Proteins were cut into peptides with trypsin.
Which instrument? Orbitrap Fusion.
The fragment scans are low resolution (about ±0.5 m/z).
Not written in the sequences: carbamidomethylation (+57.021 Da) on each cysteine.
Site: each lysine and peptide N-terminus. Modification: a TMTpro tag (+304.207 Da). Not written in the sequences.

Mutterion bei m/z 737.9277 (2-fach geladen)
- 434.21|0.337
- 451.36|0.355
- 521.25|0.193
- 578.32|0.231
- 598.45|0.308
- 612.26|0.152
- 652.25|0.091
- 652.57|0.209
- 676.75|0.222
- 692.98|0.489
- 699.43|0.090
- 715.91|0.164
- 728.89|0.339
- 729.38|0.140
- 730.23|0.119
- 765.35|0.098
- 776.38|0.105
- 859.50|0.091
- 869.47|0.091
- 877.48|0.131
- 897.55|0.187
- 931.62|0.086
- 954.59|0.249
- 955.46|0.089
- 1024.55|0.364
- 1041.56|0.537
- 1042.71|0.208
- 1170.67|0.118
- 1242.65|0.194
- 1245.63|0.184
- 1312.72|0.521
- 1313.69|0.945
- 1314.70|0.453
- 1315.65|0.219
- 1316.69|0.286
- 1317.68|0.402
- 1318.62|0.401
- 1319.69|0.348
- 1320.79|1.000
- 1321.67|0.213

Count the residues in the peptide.
8 residues.

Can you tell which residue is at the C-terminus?
The residue is lysine (K).

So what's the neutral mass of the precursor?
1473.841 Da [(m/z − 1.00728) × 2].

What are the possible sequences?
ESGPTTFK
Chance of being right: 0.99
Lower-ranked matches: nothing close

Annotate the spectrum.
[(451.36, "y1"), (598.45, "y2"), (699.43, "y3"), (897.55, "y5"), (954.59, "y6"), (1041.56, "y7"), (434.21, "b1"), (521.25, "b2"), (578.32, "b3"), (776.38, "b5"), (877.48, "b6"), (1024.55, "b7"), (859.50, "b6-H2O"), (728.89, "p-H2O++"), (955.46, "y6 13C"), (1042.71, "y7 13C")]

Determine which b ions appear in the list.
b1, b2, b3, b5, b6 and b7.